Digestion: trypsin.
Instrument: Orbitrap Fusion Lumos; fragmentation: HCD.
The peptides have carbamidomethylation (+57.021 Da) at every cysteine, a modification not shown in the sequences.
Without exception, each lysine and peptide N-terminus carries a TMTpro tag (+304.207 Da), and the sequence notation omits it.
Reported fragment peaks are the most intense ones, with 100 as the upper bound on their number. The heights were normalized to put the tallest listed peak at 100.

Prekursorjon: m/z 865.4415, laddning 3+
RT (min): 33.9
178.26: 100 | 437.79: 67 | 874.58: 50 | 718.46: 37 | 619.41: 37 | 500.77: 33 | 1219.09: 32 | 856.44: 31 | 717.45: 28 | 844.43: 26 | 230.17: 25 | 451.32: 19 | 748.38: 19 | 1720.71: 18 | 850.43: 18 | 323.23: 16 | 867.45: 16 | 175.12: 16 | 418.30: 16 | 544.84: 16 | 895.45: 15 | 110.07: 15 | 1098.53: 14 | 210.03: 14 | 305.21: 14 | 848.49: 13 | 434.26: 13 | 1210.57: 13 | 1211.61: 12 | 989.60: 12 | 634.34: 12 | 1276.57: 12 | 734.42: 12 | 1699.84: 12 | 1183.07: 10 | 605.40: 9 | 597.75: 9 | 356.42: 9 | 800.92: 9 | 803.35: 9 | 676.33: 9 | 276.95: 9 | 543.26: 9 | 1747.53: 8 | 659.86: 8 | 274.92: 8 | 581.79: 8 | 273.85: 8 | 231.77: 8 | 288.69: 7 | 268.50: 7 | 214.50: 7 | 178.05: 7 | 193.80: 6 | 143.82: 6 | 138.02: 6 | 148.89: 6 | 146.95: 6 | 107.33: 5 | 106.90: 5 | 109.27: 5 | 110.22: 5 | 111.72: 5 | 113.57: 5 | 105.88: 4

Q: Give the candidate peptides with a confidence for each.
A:
  EAENFHEDDDVDVRPAK: 0.99

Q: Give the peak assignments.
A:
ion	m/z
y1	451.32
y3	619.41
y5	874.58
y5^2+	437.79
y6	989.60
y7^2+	544.84
y9^2+	659.86
y12	1699.84
y12^2+	850.43
b1	434.26
b3	634.34
b4	748.38
b5	895.45
b8	1276.57
b11^2+	803.35
b12	1720.71
a5	867.45
Imm-H	110.07
tag ion	305.21

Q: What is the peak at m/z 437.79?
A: The ion observed at m/z 437.79 is y5^2+. It represents the last 5 residues (VRPAK), charge 2+.

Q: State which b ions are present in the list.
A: b1, b3, b4, b5, b8, b11 and b12.

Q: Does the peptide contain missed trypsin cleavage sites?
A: Zero.